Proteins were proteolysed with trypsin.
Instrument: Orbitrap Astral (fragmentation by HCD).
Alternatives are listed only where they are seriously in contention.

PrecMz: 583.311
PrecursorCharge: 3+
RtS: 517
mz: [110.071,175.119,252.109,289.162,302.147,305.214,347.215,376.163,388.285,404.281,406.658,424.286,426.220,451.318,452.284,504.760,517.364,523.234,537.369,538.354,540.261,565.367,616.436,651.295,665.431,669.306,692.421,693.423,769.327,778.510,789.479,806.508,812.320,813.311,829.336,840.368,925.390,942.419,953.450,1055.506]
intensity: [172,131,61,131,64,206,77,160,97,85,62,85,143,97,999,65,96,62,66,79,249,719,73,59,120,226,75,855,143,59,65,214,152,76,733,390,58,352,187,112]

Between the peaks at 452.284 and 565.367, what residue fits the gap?
It works out to 113.083, which fits leucine or isoleucine (L/I) (residue mass 113.084).

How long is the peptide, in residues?
A total of 11 residues.

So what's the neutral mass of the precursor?
By the relation M = (m/z − 1.00728) × 3, M is 1746.911 Da.

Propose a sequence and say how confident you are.
(tmtpro)-FLQLLC(cam)ENHNR (confidence 99%)

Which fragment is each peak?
{"y1": 175.119, "y2": 289.162, "y3": 426.220, "y4": 540.261, "y5": 669.306, "y6": 829.336, "y7": 942.419, "y8": 1055.506, "b1": 452.284, "b2": 565.367, "b3": 693.423, "b4": 806.508, "y4-NH3": 523.234, "y5-H2O": 651.295, "y6-NH3²⁺": 406.658, "y7-NH3": 925.390, "b4-NH3": 789.479, "a1": 424.286, "a2": 537.369, "a3": 665.431, "a4": 778.510, "internal NH": 252.109, "H immonium": 110.071, "whole tag": 305.214}

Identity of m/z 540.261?
The ion at m/z 540.261 is y4, corresponding to the last 4 residues (NHNR), charge 1+.